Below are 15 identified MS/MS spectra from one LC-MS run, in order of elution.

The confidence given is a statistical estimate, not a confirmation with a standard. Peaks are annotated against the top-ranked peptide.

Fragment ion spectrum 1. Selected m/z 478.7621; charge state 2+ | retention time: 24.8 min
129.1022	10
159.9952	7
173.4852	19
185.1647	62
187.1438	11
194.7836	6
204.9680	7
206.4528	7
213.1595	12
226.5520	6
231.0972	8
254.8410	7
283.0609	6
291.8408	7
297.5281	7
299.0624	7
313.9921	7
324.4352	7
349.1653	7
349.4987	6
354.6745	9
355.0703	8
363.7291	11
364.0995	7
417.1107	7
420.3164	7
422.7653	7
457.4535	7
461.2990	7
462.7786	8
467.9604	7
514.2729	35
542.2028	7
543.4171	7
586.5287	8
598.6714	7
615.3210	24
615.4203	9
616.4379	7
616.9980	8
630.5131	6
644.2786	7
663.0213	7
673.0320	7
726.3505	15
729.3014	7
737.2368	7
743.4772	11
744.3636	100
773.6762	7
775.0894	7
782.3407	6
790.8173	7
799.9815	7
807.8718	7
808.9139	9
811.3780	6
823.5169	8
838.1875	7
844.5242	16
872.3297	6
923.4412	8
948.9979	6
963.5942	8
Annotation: 514.2729 (y4), 615.3210 (y5), 744.3636 (y6), 213.1595 (b2), 726.3505 (y6-H2O), 185.1647 (a2)
Potential peptides:
1. VIETPNQR 90%

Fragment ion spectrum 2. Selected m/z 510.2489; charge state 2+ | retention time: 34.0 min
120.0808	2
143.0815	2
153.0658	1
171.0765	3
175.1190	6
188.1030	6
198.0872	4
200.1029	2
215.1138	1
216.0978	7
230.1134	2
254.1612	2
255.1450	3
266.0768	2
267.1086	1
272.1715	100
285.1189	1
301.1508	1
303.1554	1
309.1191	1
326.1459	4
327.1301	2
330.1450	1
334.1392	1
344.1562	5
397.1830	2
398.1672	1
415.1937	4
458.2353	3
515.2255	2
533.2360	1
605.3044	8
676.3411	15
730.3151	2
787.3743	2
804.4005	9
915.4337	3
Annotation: 175.1190 (y1), 272.1715 (y2), 458.2353 (y4), 605.3044 (y5), 303.1554 (y5^2), 676.3411 (y6), 804.4005 (y7), 216.0978 (b2), 344.1562 (b3), 415.1937 (b4), 254.1612 (y2-H2O), 255.1450 (y2-NH3), 787.3743 (y7-NH3), 198.0872 (b2-H2O), 326.1459 (b3-H2O), 327.1301 (b3-NH3), 397.1830 (b4-H2O), 398.1672 (b4-NH3), 730.3151 (b7-H2O), 188.1030 (a2), 200.1029 (QA internal), 230.1134 (TQ internal), 301.1508 (TQA internal), 334.1392 (FAD internal), 120.0808 (imm F)
Potential peptides:
1. NTQAFADPR 99%

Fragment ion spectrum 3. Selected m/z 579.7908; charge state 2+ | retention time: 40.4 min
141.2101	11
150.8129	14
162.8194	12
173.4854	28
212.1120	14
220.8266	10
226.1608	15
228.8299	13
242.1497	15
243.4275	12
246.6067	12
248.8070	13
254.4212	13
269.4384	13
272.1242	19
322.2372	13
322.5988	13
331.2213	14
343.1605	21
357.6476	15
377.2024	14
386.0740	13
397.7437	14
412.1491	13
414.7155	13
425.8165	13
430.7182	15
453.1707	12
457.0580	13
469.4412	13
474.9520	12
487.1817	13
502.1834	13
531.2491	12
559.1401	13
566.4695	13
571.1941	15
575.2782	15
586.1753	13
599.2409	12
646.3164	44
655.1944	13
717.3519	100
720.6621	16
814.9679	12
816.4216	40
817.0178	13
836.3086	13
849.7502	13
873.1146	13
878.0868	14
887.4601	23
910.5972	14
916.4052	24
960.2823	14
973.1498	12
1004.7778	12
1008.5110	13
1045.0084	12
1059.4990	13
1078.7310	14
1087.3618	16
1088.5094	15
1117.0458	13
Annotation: 575.2782 (y5), 646.3164 (y6), 717.3519 (y7), 816.4216 (y8), 887.4601 (y9), 272.1242 (b3), 343.1605 (b4), 242.1497 (AAV internal)
Potential peptides:
1. EAAAVAAAEAER 90%

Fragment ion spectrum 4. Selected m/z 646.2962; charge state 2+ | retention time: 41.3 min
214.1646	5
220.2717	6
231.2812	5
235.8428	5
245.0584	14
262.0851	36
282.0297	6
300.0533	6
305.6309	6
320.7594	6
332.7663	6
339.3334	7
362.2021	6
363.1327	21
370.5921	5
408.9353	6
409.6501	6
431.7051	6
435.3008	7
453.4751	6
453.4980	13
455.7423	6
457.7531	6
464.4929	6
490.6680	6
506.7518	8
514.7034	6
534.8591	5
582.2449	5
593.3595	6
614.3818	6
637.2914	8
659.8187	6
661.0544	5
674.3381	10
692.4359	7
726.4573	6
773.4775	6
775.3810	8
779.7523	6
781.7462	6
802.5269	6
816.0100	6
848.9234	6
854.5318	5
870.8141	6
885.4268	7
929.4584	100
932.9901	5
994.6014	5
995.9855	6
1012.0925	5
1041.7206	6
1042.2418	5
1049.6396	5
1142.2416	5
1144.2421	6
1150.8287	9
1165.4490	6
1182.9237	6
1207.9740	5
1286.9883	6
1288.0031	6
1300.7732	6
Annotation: 674.3381 (y6), 775.3810 (y7), 929.4584 (y9), 262.0851 (b2), 363.1327 (b3), 506.7518 (y10-H2O^2), 245.0584 (b2-NH3), 637.2914 (precursor-H2O^2)
Potential peptides:
1. M(+15.99)NTPGTAAGNWR 90%

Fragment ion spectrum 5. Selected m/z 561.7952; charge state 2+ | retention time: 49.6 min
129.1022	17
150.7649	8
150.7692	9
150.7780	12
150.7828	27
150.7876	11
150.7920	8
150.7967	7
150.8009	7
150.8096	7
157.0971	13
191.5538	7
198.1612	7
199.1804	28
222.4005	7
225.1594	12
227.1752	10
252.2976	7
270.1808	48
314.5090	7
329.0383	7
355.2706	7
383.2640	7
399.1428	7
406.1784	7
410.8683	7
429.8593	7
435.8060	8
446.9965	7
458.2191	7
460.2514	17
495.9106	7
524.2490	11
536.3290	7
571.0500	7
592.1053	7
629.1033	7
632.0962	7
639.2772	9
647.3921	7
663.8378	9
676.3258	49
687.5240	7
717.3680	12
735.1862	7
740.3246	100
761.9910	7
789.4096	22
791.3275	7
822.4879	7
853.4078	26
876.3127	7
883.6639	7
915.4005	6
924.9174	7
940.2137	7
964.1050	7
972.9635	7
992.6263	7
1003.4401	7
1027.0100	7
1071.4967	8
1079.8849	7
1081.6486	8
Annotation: 524.2490 (y4), 639.2772 (y5), 740.3246 (y6), 853.4078 (y7), 157.0971 (b2), 270.1808 (b3), 383.2640 (b4), 406.1784 (y3-NH3), 460.2514 (y4-CH4SO), 676.3258 (y6-CH4SO), 789.4096 (y7-CH4SO), 129.1022 (a2), 355.2706 (a4)
Potential peptides:
1. GVLITDTTM(+15.99)R 99%

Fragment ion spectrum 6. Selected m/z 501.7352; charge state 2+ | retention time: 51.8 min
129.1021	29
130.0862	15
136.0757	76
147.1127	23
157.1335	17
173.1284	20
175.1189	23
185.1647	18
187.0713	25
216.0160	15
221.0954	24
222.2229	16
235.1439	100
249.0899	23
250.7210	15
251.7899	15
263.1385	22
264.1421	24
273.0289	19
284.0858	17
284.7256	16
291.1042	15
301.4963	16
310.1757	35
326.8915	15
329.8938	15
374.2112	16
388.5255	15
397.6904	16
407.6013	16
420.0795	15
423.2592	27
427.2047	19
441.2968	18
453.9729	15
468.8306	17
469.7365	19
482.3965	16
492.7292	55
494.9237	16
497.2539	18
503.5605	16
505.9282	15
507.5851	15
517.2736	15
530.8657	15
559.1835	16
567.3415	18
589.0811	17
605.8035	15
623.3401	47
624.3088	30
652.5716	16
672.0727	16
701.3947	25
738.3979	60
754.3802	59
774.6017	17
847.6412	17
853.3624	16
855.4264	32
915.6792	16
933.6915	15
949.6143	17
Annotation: 147.1127 (y1), 310.1757 (y2), 423.2592 (y3), 623.3401 (y5), 754.3802 (y6), 855.4264 (y7), 249.0899 (b2), 129.1021 (y1-H2O), 130.0862 (y1-NH3), 221.0954 (a2), 469.7365 (precursor-CH4SO^2), 492.7292 (precursor-H2O^2), 136.0757 (imm Y)
Potential peptides:
1. M(+15.99)TMAELYK 99%

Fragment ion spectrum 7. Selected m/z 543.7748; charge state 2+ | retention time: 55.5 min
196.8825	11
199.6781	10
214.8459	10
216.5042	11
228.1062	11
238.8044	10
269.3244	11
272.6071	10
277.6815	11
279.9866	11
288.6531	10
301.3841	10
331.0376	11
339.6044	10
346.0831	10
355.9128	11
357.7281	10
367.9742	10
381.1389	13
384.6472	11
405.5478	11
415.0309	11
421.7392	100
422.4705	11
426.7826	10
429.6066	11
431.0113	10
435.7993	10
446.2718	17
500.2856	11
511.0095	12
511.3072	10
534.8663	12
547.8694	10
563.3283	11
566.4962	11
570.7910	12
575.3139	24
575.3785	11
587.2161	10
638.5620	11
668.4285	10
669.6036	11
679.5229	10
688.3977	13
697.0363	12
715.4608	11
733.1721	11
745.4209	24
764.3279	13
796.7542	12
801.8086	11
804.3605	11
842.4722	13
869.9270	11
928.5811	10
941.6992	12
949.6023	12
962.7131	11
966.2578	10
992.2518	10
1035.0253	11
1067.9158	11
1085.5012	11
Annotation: 446.2718 (y4), 575.3139 (y5), 688.3977 (y6), 745.4209 (y7), 842.4722 (y8), 421.7392 (y8^2), 381.1389 (b4-H2O)
Potential peptides:
1. EDPGLELASR 99%

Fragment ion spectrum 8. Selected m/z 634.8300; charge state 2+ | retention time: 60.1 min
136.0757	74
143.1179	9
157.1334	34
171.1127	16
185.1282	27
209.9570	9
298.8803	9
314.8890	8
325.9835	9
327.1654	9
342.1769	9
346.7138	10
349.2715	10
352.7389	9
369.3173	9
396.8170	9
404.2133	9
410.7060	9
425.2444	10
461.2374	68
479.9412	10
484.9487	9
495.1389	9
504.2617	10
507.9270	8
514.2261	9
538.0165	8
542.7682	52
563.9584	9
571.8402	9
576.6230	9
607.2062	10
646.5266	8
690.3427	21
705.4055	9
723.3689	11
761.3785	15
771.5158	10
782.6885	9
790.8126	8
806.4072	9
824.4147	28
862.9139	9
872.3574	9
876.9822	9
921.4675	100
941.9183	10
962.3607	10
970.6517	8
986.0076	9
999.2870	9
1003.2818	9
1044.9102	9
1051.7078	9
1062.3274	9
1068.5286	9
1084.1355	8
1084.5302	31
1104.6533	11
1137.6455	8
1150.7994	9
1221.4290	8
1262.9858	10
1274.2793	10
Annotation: 723.3689 (y6), 824.4147 (y7), 921.4675 (y8), 461.2374 (y8^2), 1084.5302 (y9), 542.7682 (y9^2), 185.1282 (b2), 806.4072 (y7-H2O), 157.1334 (a2), 327.1654 (PTQ internal), 136.0757 (imm Y)
Potential peptides:
1. AIYPTQYEGVK 90%

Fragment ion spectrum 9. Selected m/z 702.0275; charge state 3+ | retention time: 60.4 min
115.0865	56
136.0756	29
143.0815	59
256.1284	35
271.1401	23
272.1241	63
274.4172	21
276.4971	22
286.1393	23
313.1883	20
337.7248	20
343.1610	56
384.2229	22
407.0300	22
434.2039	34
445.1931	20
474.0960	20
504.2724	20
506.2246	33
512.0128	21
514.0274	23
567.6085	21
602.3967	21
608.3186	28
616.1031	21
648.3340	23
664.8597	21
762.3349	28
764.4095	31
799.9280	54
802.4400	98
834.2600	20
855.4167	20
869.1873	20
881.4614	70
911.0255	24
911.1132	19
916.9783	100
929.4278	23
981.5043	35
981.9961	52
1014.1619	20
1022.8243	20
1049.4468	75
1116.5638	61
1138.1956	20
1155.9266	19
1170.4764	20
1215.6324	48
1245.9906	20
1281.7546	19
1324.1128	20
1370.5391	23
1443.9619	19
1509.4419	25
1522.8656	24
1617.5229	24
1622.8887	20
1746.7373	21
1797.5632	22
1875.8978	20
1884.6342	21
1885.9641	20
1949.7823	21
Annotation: 802.4400 (y8), 1116.5638 (y11), 1215.6324 (y12), 608.3186 (y12^2), 664.8597 (y13^2), 764.4095 (y15^2), 799.9280 (y16^2), 881.4614 (y17^2), 916.9783 (y18^2), 981.5043 (y19^2), 143.0815 (b2), 272.1241 (b3), 343.1610 (b4), 506.2246 (b5), 115.0865 (a2), 271.1401 (AQA internal), 313.1883 (QAI internal), 384.2229 (AQAI internal), 434.2039 (AYAQ internal), 136.0756 (imm Y)
Potential peptides:
1. AAEAYAQAIVAQDPNSATGKK 90%

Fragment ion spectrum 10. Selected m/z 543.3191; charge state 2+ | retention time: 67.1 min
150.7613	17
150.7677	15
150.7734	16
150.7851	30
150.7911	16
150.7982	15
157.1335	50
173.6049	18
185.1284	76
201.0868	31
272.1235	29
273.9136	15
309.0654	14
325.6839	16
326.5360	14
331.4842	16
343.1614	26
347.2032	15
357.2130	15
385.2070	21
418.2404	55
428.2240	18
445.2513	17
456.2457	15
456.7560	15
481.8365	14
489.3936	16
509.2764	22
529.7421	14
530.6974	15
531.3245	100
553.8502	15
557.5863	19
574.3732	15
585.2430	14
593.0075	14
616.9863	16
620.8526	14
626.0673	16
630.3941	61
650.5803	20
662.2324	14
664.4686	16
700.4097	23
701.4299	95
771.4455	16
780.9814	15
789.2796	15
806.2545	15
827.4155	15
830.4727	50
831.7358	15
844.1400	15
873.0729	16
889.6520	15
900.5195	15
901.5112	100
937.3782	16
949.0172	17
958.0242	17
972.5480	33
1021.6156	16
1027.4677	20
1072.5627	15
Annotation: 347.2032 (y3), 418.2404 (y4), 531.3245 (y5), 630.3941 (y6), 701.4299 (y7), 830.4727 (y8), 901.5112 (y9), 972.5480 (y10), 185.1284 (b2), 385.2070 (b4), 456.2457 (b5), 157.1335 (a2), 357.2130 (a4), 201.0868 (AE internal), 272.1235 (AAE internal), 343.1614 (AAEA internal)
Potential peptides:
1. LAAEAVLATAR 99%

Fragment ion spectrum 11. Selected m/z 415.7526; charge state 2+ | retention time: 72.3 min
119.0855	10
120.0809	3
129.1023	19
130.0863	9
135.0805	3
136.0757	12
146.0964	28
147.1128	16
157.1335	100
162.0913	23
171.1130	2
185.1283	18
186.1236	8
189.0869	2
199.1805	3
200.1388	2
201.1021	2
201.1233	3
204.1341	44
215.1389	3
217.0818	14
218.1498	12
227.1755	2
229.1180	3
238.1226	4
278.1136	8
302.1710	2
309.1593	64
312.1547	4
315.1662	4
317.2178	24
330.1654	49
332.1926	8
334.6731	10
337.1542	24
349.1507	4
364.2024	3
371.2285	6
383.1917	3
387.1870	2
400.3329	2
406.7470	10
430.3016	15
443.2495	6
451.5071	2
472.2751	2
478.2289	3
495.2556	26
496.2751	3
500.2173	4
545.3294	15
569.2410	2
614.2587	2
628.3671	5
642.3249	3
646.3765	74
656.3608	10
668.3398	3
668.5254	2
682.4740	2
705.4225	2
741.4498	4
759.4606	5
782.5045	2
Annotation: 147.1128 (y1), 204.1341 (y2), 317.2178 (y3), 430.3016 (y4), 545.3294 (y5), 646.3765 (y6), 759.4606 (y7), 185.1283 (b2), 129.1023 (y1-H2O), 130.0863 (y1-NH3), 186.1236 (y2-H2O), 628.3671 (y6-H2O), 741.4498 (y7-H2O), 371.2285 (y7-H2O^2), 383.1917 (b4-H2O), 496.2751 (b5-H2O), 157.1335 (a2), 406.7470 (precursor-H2O^2), 171.1130 (IG internal), 189.0869 (TD-CO internal), 199.1805 (LI-CO internal), 201.1233 (DL-CO internal), 215.1389 (LT internal), 217.0818 (TD internal), 227.1755 (LI internal), 229.1180 (DL internal), 312.1547 (LTD-H2O internal), 330.1654 (LTD internal), 443.2495 (LTDL internal)
Potential peptides:
1. ALTDLIGK 99%

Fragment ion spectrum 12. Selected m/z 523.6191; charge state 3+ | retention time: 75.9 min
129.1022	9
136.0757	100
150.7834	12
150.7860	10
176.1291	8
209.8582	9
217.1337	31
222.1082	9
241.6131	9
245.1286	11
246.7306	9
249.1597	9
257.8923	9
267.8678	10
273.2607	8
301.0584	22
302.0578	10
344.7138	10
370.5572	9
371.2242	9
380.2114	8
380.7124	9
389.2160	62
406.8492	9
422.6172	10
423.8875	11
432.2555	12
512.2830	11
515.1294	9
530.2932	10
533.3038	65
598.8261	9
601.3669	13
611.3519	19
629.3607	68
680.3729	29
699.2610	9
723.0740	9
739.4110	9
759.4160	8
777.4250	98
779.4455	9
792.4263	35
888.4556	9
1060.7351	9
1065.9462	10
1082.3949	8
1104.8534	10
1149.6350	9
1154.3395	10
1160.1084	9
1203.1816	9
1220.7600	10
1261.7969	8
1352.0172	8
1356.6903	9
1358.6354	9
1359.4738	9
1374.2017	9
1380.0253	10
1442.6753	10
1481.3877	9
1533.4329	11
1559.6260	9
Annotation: 432.2555 (y4), 533.3038 (y5), 680.3729 (y6), 777.4250 (y7), 389.2160 (y7^2), 530.2932 (b6), 629.3607 (b7), 792.4263 (b8), 759.4160 (y7-H2O), 380.2114 (y7-H2O^2), 512.2830 (b6-H2O), 611.3519 (b7-H2O), 601.3669 (a7), 217.1337 (PF-CO internal), 245.1286 (PF internal), 136.0757 (imm Y)
Potential peptides:
1. KTGGVSVYPFTSAVR 90%

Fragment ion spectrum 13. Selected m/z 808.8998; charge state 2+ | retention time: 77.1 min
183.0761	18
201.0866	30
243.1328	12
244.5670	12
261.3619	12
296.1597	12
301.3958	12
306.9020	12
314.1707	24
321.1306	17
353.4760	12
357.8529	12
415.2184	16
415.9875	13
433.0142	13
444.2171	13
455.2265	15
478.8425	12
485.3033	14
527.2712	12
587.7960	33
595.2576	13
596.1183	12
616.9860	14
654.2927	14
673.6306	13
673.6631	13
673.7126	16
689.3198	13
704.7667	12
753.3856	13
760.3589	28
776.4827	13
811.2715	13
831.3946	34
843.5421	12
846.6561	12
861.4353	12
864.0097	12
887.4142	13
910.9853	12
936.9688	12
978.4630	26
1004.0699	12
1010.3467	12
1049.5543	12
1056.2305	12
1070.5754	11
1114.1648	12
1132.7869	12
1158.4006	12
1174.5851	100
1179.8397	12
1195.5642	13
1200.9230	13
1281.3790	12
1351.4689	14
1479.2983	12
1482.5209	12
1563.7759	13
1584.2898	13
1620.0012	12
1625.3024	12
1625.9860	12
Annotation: 689.3198 (y7), 760.3589 (y8), 831.3946 (y9), 978.4630 (y10), 1174.5851 (y12), 587.7960 (y12^2), 201.0866 (b2), 314.1707 (b3), 183.0761 (b2-H2O), 296.1597 (b3-H2O)
Potential peptides:
1. EALEPVFAAGGEEAAR 90%

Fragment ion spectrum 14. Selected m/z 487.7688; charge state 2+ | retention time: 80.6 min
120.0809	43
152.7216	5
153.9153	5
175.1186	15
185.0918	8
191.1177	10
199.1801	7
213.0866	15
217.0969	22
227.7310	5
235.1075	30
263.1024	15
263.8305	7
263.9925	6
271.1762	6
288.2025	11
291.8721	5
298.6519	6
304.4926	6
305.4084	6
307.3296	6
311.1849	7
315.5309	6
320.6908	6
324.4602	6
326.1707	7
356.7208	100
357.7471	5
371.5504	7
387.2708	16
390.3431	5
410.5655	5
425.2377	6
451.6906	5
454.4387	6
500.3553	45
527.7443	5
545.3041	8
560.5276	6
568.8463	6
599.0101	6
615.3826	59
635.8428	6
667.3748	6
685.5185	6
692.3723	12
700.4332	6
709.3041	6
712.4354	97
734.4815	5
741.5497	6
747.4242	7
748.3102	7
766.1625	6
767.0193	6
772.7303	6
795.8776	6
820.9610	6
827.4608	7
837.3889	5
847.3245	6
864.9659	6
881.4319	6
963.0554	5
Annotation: 175.1186 (y1), 288.2025 (y2), 387.2708 (y3), 500.3553 (y4), 615.3826 (y5), 712.4354 (y6), 356.7208 (y6^2), 827.4608 (y7), 263.1024 (b2), 271.1762 (y2-NH3), 235.1075 (a2), 185.0918 (DP-CO internal), 213.0866 (DP internal), 326.1707 (PDL internal), 425.2377 (PDLV internal), 120.0809 (imm F)
Potential peptides:
1. FDPDLVIR 99%

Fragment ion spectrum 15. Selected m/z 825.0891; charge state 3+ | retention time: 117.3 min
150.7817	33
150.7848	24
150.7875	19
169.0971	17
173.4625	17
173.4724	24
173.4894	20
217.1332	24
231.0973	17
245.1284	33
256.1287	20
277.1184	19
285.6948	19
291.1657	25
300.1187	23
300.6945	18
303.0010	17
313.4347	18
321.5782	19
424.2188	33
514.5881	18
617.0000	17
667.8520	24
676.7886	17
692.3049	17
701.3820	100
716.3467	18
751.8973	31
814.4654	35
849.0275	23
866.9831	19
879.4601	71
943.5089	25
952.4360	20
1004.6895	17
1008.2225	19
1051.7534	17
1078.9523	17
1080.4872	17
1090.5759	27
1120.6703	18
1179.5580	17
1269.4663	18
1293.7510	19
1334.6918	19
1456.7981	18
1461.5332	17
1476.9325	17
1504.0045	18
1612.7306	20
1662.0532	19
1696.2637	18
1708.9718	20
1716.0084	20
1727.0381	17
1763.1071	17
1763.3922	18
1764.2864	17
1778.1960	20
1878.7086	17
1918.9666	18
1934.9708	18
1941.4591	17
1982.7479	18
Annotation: 291.1657 (y3), 701.3820 (y7), 814.4654 (y8), 943.5089 (y9), 1090.5759 (y10), 1334.6918 (y12), 667.8520 (y12^2), 751.8973 (y14^2), 879.4601 (y17^2), 231.0973 (b2), 716.3467 (b7), 300.1187 (b3-H2O), 256.1287 (PGT internal), 424.2188 (PGTPA internal)
Potential peptides:
1. TESVDLAPGTPAPFFELPDVVSGK 90%

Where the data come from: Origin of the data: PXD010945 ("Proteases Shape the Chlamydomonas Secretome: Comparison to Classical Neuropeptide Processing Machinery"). Source organism: Chlamydomonas reinhardtii. Sample details: material: soluble secretome of mating gametes; extract: SDS-PAGE gel slice, tryptic digest. Digestion was done with trypsin. What were the spectra measured on? Orbitrap Fusion.